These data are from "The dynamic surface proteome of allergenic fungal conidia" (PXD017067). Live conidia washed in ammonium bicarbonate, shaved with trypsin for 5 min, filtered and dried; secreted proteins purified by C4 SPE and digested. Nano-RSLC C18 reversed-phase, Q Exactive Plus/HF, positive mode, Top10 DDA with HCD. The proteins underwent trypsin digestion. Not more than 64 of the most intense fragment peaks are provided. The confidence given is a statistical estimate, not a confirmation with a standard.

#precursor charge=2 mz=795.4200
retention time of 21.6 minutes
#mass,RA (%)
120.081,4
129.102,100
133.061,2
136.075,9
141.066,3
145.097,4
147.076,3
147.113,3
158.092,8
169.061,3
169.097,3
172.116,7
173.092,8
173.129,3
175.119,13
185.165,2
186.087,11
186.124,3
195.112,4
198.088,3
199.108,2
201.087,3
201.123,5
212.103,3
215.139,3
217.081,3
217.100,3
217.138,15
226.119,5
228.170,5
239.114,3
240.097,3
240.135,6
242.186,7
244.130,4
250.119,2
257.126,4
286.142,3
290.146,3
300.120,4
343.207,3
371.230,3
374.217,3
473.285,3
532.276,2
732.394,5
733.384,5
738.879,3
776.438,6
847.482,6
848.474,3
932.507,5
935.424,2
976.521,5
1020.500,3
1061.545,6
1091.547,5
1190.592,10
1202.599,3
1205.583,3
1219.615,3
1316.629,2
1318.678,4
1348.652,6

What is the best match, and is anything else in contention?
- TAVKEETVTVIEDR (very high, 99%)

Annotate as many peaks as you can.
145.10 -> a(2)+, 158.09 -> y(1)-NH3+, 173.09 -> b(2)+, 175.12 -> y(1)+, 290.15 -> y(2)+, 532.28 -> y(4)+, 732.39 -> y(6)+, 932.51 -> y(8)+, 1061.55 -> y(9)+, 1190.59 -> y(10)+, 1318.68 -> y(11)+
Likely co-fragmented peptide: NAANYVSETVQGQSAEASKEGNK (3+), giving 147.11 -> y(1)+, 186.09 -> b(2)+, 257.13 -> b(3)+, 733.38 -> y(7)+, 1020.50 -> y(10)+, 1205.58 -> y(12)+